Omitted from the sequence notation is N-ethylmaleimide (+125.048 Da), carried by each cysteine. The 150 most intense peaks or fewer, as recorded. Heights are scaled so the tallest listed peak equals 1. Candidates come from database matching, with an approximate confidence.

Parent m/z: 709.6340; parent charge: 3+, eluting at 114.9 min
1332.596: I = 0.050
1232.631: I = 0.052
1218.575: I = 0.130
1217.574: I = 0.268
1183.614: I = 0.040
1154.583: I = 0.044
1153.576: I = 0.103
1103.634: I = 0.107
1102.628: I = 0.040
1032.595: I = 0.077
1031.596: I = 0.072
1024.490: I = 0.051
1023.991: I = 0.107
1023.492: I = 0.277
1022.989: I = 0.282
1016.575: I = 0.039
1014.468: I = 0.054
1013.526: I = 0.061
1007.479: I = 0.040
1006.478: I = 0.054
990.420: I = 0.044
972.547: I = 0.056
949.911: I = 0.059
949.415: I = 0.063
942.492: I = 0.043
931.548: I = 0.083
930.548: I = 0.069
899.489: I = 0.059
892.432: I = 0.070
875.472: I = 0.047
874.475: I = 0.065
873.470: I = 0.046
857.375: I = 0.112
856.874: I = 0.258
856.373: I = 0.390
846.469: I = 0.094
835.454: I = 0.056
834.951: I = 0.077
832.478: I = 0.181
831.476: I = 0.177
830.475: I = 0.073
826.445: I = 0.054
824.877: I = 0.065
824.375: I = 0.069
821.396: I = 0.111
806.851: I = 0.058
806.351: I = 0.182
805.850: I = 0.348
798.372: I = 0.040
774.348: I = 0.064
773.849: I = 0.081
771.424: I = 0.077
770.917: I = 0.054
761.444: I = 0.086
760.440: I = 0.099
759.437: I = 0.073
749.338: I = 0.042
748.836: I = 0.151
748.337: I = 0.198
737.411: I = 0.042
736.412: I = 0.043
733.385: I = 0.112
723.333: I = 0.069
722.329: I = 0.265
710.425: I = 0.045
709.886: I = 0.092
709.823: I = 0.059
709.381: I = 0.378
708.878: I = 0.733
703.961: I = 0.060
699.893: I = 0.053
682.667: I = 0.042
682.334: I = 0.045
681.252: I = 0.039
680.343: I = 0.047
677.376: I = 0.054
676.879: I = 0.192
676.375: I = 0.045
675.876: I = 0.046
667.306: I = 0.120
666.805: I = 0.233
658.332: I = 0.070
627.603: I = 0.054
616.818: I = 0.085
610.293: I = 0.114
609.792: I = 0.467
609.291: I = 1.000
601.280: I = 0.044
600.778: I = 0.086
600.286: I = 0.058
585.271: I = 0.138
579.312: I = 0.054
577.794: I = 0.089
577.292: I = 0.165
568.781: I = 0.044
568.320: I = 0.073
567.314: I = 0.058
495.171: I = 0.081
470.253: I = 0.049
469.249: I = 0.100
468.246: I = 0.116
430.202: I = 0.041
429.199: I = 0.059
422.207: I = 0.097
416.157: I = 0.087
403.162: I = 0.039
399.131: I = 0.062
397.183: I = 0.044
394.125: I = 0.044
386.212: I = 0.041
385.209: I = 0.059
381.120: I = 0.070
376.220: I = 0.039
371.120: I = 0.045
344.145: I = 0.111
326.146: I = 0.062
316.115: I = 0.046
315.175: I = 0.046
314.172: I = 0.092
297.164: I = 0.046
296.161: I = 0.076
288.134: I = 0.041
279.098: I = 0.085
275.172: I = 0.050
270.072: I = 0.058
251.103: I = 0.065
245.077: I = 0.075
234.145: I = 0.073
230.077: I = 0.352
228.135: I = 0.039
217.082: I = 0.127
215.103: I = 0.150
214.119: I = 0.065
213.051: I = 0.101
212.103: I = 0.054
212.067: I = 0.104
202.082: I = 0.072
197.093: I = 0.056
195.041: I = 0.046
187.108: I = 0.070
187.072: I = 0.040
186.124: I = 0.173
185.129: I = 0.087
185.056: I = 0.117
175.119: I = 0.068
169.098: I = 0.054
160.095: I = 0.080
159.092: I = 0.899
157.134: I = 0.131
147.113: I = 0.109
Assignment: DNWTDYDPNNAVHYM[Oxidation]QK
Confidence: firm
Alternative assignments: n/a
Modifications: oxidation on M15
Chemical formula: C92H127N25O32S
Calculated monoisotopic mass: 2125.8800 Da
Precursor mass error: +0.1 ppm
Intensity explained: 53%
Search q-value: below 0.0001
Protein match: Nuclear pore complex protein Nup133 (Nup133, Q9VCW3)
Residues: 1119-1135
Organism: Drosophila melanogaster
Neutral mass: 2125.880 Da
Order not shown by the fragments: D1-N2, P8-N9
Matched peaks: 609.29 is y10²⁺, 159.09 is immonium W, 609.79 is y10²⁺ M+1, 856.37 is y14²⁺, 230.08 is b2, 805.85 is y13²⁺, 1217.57 is y10, 722.33 is y5, 856.87 is y14²⁺ M+1, 666.81 is y11²⁺, 748.34 is y12²⁺, 806.35 is y13²⁺ M+1, 577.29 is y10-CH4SO²⁺, 748.84 is y12²⁺ M+1, 585.27 is y4, 1218.58 is y10 M+1, 217.08 is internal TD, 667.31 is y11²⁺ M+1, 610.29 is y10²⁺ M+2, 857.38 is y14²⁺ M+2, 821.40 is y6, 147.11 is y1, 212.07 is b2-H2O, 1153.58 is y10-CH4SO, 213.05 is b2-NH3, 422.21 is y3, 577.79 is y10-CH4SO²⁺ M+1, 416.16 is b3, 600.78 is y10-NH3²⁺, 279.10 is internal DY, 495.17 is internal TDYD, 773.85 is y13-CH4SO²⁺, 160.10 is immonium W M+1, 202.08 is a2, 658.33 is y5-CH4SO, 892.43 is y7, 723.33 is y5 M+1, 824.38 is y14-CH4SO²⁺, 251.10 is internal DY-CO, 824.88 is y14-CH4SO²⁺ M+1, 774.35 is y13-CH4SO²⁺ M+1, 949.42 is y15²⁺, 399.13 is b3-NH3, 326.15 is internal PNN, 703.96 is prec-NH3³⁺, 949.91 is y15²⁺ M+1, 806.85 is y13²⁺ M+2, 212.10 is internal PN, 1006.48 is y8, 275.17 is y2, 1332.60 is y11, 397.18 is internal PNNA, 1154.58 is y10-CH4SO M+1, 394.13 is internal DYD, 601.28 is y10-NH3²⁺ M+1, 749.34 is y12²⁺ M+2, 288.13 is internal WT, 1007.48 is y8 M+1, 403.16 is internal WTD

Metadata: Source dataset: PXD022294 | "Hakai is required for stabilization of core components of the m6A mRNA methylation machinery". Sample origin: Drosophila melanogaster. Sample conditions: strain: S2R+; material: cells; genotype: control knockdown (lacZ dsRNA). The proteins had been digested by trypsin. Acquisition details: instrument Q Exactive Plus, fragmentation HCD.